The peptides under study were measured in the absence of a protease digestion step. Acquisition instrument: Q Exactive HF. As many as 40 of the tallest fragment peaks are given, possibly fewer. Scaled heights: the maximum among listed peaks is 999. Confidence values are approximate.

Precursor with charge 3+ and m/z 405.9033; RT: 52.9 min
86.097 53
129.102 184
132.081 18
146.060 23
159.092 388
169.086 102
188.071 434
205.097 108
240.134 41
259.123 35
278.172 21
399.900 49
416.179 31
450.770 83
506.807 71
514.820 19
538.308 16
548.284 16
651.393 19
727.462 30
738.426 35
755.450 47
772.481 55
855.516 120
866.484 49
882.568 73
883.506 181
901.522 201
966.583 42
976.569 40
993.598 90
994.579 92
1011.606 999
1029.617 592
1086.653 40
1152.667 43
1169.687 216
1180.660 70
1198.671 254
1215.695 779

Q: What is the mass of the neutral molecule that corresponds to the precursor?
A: It comes to 1214.688 Da, via (m/z − 1.00728) × 3.

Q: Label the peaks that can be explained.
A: 205.10 [y1 +W]; 548.28 [y4 +SQK]; 1086.65 [y8]; 278.17 [b4(2+)]; 755.45 [b6 +IS]; 883.51 [b7 +Q]; 1011.61 [b8 +K]; 538.31 [b4-NH3]; 651.39 [b5-NH3]; 738.43 [b6-NH3]; 866.48 [b7-NH3]; 993.60 [b8-H2O]; 994.58 [b8-NH3]; 727.46 [a6]; 855.52 [a7]; 399.90 [p-H2O(3+)]; 1215.70 [p]; 86.10 [imm. L/I]; 159.09 [imm. W]

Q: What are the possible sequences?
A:
1. ERLRISQKW - very high

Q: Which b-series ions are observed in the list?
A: b4, b6, b7 and b8.

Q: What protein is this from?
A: von Willebrand factor (VWF, P04275), residues 1305 to 1313.

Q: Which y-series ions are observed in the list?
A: y1, y4 and y8.

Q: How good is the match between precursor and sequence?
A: We calculate m/z 405.9034, so the error is -0.3 ppm.